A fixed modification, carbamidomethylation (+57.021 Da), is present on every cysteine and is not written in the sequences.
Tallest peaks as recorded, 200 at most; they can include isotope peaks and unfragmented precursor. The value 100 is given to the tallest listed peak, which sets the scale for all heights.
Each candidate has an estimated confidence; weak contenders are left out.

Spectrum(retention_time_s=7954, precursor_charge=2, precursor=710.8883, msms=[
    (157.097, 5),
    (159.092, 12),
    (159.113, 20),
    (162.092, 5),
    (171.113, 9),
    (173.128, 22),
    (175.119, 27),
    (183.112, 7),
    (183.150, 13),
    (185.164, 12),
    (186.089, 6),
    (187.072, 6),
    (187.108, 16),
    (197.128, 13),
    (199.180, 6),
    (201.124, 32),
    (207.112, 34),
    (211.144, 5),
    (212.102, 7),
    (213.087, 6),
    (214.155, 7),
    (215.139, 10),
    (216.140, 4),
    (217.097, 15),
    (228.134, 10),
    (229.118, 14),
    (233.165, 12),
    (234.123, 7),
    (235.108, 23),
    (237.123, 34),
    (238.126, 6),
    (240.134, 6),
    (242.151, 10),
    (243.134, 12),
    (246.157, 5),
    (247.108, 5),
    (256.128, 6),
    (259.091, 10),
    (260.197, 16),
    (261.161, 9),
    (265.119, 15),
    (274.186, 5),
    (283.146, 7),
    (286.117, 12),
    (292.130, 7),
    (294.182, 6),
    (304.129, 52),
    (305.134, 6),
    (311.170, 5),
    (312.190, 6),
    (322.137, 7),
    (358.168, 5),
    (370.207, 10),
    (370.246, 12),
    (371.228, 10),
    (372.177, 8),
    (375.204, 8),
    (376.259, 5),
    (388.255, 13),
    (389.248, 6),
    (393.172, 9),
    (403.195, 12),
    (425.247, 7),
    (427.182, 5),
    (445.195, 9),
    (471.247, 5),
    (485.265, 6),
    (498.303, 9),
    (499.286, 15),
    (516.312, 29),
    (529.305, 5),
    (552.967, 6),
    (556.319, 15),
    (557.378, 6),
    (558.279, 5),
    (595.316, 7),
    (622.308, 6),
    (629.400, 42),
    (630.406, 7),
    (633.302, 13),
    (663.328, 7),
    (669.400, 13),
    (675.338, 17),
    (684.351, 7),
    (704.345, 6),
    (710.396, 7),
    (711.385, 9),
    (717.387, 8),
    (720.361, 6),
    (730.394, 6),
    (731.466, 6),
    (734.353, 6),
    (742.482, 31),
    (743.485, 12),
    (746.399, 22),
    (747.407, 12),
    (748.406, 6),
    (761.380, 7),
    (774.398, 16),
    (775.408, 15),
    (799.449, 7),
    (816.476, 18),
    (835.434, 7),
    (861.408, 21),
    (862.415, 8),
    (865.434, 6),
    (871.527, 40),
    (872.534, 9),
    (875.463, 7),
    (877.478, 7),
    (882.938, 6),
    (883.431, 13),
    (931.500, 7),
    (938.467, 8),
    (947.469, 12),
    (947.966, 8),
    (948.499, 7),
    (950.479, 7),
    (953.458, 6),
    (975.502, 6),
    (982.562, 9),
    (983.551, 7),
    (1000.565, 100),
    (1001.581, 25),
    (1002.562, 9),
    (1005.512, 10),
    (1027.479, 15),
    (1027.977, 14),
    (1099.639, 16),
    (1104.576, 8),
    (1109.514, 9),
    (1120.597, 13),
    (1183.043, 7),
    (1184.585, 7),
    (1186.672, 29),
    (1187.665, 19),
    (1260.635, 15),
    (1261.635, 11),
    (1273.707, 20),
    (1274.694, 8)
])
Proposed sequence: FSSVEELIQQIK - firm, 99%
Mods: none
Elemental formula: C64H105N15O21
Monoisotopic mass: 1419.7609 Da
Mass error: +0.8 ppm
Bonds covered: 10 of 11
Organism: Aquifex aeolicus
Observed mass: 1419.762 Da
Order not fixed by the main ion series: I11-K12
Labelled peaks: 207.112 [a2], 217.097 [b2-H2O], 235.108 [b2], 260.197 [y2], 304.129 [b3-H2O], 305.134 [b3-H2O M+1], 322.137 [b3], 370.207 [int IQQ], 370.246 [y3-H2O], 371.228 [y3-NH3], 372.177 [int EEL], 388.255 [y3], 403.195 [b4-H2O], 445.195 [int SVEE], 471.247 [int VEEL], 498.303 [y4-H2O], 499.286 [y4-NH3], 516.312 [y4], 629.400 [y5], 630.406 [y5 M+1], 742.482 [y6], 743.485 [y6 M+1], 871.527 [y7], 872.534 [y7 M+1], 982.562 [y8-H2O], 983.551 [y8-NH3], 1000.565 [y8], 1099.639 [y9], 1186.672 [y10], 1273.707 [y11]

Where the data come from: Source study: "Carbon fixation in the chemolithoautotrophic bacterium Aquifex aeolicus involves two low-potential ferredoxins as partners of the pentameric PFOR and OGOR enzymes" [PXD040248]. The sample comes from Aquifex aeolicus. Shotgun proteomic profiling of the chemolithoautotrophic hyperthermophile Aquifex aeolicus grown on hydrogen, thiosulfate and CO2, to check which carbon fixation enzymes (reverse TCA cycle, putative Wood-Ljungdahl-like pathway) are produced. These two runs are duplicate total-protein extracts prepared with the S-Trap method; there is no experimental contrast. Recorded for this sample: strain: VF5; material: cells; medium: SME mineral medium with H2/CO2 and thiosulfate; time: late exponential phase; extract: soluble fraction. Digested with trypsin. Acquisition: HCD on Q Exactive.